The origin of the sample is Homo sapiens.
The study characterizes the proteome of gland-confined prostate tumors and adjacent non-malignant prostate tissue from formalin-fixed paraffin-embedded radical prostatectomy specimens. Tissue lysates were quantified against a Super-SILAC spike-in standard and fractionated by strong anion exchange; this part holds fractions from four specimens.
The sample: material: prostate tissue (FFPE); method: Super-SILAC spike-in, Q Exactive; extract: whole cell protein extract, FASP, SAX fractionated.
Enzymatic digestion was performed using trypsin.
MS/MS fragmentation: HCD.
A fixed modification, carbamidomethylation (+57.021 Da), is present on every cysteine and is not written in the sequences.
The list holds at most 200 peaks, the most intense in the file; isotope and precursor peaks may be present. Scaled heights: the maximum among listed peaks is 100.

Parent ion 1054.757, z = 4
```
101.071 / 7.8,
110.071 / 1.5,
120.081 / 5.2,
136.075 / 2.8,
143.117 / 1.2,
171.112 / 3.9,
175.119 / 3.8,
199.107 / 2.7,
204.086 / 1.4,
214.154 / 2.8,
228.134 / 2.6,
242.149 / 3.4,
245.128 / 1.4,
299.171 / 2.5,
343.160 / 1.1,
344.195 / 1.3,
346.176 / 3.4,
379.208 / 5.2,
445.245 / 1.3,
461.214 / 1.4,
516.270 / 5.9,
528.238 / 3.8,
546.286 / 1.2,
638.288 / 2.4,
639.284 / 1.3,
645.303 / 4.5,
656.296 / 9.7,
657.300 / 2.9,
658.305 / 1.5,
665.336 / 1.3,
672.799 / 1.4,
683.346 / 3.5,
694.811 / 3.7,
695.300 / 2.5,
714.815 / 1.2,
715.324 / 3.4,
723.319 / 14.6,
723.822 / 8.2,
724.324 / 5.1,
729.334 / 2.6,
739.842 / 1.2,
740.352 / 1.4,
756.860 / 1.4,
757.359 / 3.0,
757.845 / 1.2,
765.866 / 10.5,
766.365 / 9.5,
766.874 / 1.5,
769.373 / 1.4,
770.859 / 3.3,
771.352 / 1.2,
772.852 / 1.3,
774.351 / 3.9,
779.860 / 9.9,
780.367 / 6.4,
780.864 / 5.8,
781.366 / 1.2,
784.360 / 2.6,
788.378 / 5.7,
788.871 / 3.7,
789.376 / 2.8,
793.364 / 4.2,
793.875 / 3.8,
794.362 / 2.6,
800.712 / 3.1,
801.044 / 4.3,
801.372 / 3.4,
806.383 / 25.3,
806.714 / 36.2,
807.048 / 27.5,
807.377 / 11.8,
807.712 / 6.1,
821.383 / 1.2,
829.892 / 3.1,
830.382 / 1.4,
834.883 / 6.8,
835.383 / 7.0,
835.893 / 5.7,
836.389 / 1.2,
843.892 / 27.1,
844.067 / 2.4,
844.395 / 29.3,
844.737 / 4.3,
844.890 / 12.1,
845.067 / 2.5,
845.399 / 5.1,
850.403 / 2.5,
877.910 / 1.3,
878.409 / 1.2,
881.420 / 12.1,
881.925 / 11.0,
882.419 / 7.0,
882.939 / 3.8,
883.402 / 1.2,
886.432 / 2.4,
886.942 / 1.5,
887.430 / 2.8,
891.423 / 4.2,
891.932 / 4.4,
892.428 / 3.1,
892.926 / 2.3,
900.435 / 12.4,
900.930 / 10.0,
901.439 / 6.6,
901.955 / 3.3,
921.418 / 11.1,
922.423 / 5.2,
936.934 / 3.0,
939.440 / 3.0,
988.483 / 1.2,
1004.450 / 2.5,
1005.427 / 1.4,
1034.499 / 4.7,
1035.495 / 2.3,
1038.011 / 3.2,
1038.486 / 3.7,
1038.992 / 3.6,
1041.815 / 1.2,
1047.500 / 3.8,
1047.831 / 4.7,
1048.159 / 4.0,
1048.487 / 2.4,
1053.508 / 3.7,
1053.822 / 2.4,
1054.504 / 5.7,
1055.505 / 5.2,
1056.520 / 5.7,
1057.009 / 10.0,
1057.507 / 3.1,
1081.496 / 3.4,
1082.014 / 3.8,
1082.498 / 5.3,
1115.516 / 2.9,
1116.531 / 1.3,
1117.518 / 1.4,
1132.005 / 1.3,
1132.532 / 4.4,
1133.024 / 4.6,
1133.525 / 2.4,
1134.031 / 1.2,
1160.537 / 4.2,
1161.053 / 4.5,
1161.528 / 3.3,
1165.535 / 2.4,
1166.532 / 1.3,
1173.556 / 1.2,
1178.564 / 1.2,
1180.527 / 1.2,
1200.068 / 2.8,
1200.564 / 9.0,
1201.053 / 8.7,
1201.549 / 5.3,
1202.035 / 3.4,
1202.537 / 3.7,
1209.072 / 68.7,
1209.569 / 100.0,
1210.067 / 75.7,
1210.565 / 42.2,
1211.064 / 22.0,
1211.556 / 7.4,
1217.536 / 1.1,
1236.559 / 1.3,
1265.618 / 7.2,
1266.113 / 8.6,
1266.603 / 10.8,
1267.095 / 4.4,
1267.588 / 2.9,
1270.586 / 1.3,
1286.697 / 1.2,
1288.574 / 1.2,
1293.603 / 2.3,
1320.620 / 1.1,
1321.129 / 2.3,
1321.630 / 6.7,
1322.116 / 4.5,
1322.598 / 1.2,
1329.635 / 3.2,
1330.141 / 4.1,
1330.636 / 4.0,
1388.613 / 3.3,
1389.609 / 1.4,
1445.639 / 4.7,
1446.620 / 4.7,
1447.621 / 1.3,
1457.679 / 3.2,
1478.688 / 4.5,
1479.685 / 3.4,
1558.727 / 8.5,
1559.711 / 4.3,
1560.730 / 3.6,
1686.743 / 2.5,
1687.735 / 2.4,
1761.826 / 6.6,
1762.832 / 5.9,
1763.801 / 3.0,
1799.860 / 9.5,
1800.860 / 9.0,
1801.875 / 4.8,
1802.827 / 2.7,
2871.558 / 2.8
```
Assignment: TPFVTHPGYDTGN[Deamidated]GIQLPGTSGQQPSVGQQMIFEEHGFR
Est. probability: 99%
PTMs: deamidation on N13
Calculated mass: 4214.9756 Da
Share of listed intensity explained: 70%
Cleavages seen: 24 of 38
Protein match: Fibronectin (FN1, P02751)
Taxon: Homo sapiens
Precursor neutral mass: 4214.999 Da
Residues the ladder does not order: T1-P2, P7-D10, T11-N13, G19-T20, S21-Q24, P25-V27, G28-Q29, G37-F38
Peak annotations: 175.12 y1; 379.21 y3; 516.27 y4; 645.30 y5; 774.35 y6; 921.42 y7; 461.21 y7 2+; 1034.50 y8; 1165.54 y9; 1293.60 y10; 1478.69 y12; 739.84 y12 2+; 1761.83 y15; 881.42 y15 2+; 1081.50 y19 2+; 1160.54 y21 2+; 1209.07 y22 2+; 806.38 y22 3+; 1265.62 y23 2+; 844.07 y23 3+; 1329.64 y24 2+; 1178.56 y33 3+; 199.11 b2; 346.18 b3; 445.25 b4; 546.29 b5; 683.35 b6; 1115.52 b10; 1388.61 b13; 694.81 b13 2+; 1445.64 b14; 723.32 b14 2+; 1558.73 b15; 779.86 b15 2+; 843.89 b16 2+; 1799.86 b17; 900.44 b17 2+; 936.93 y16-NH3 2+; 1200.07 y22-H2O 2+; 1200.56 y22-NH3 2+; 1320.62 y24-H2O 2+; 1321.13 y24-NH3 2+; 665.34 b6-H2O; 714.82 b14-NH3 2+; 770.86 b15-H2O 2+; 834.88 b16-H2O 2+; 891.42 b17-H2O 2+; 171.11 a2; 214.15 int IQ-CO; 242.15 int IQ; 245.13 int PF; 299.17 int GIQ; 343.16 int GN[Deamidated]GI; 344.20 int PFV; 528.24 int PGTSGQ; 101.07 imm(Q); 110.07 imm(H); 120.08 imm(F); 136.08 imm(Y); 723.82 b14 2+ iso1; 724.32 b14 2+ iso2; 780.37 b15 2+ iso1; 780.86 b15 2+ iso2; 781.37 b15 2+ iso3; 806.71 y22 3+ iso1; 807.05 y22 3+ iso2; 807.38 y22 3+ iso3; 835.38 b16-H2O 2+ iso1; 844.40 b16 2+ iso1; 844.89 b16 2+ iso2; 845.40 b16 2+ iso3; 881.93 y15 2+ iso1; 882.42 y15 2+ iso2; 891.93 b17-H2O 2+ iso1; 892.43 b17-H2O 2+ iso2; 892.93 b17-H2O 2+ iso3; 900.93 b17 2+ iso1; 901.44 b17 2+ iso2; 922.42 y7 iso1; 1035.50 y8 iso1; 1166.53 y9 iso1; 1209.57 y22 2+ iso1; 1210.07 y22 2+ iso2; 1210.57 y22 2+ iso3; 1266.11 y23 2+ iso1; 1321.63 y24-NH3 2+ iso1; 1330.14 y24 2+ iso1; 1330.64 y24 2+ iso2; 1389.61 b13 iso1; 1479.69 y12 iso1; 1762.83 y15 iso1; 1800.86 b17 iso1; 1801.88 b17 iso2